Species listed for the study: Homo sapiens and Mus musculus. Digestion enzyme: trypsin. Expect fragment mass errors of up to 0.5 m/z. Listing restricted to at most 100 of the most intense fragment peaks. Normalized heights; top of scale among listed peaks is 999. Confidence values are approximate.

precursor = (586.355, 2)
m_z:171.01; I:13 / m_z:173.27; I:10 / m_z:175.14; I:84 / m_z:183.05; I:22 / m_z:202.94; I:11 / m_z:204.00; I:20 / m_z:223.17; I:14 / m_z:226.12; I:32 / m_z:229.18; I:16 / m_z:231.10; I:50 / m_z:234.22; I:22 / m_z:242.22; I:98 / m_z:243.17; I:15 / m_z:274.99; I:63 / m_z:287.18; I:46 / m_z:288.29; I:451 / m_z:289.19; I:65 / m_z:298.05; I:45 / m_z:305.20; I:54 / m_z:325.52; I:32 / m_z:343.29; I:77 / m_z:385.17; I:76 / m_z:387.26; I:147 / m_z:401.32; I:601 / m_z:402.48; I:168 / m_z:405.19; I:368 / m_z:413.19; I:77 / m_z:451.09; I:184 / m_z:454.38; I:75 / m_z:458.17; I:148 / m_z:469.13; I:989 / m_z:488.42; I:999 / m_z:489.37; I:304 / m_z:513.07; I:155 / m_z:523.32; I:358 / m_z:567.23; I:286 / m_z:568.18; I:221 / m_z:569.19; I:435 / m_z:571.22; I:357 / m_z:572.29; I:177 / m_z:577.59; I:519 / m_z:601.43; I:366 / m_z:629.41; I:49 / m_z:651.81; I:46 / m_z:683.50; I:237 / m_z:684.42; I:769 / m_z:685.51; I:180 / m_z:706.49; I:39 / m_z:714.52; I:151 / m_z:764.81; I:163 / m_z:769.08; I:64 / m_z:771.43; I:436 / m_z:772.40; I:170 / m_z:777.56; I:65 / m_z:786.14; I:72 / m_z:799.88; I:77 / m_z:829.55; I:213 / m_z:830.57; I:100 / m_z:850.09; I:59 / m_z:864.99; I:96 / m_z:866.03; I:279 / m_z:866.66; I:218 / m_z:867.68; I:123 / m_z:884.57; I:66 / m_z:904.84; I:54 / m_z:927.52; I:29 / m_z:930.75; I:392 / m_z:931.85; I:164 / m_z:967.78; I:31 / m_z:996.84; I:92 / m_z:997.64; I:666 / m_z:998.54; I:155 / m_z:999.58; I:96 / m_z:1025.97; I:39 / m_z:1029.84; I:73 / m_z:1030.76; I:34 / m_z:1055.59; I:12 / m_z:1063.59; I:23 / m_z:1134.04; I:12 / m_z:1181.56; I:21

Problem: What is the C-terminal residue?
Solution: Arginine, i.e. R.

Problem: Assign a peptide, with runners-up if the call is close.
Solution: KLTLDLAELR
Estimated probability: 0.95

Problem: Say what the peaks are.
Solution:
488.42 → y4
684.42 → b6
997.64 → b9
577.59 → precursor-H2O++
288.29 → y2
930.75 → y8
601.43 → y5
489.37 → y4 isotope
829.55 → y7
685.51 → b6 isotope
931.85 → y8 isotope
998.54 → b9 isotope
830.57 → y7 isotope
242.22 → b2
175.14 → y1
343.29 → b3
884.57 → b8

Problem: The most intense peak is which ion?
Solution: Assignment for m/z 488.42: y4, i.e. the last 4 residues (AELR), charge 1+.

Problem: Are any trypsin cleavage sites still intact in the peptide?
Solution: No cut occurred after K1, so the count is 1.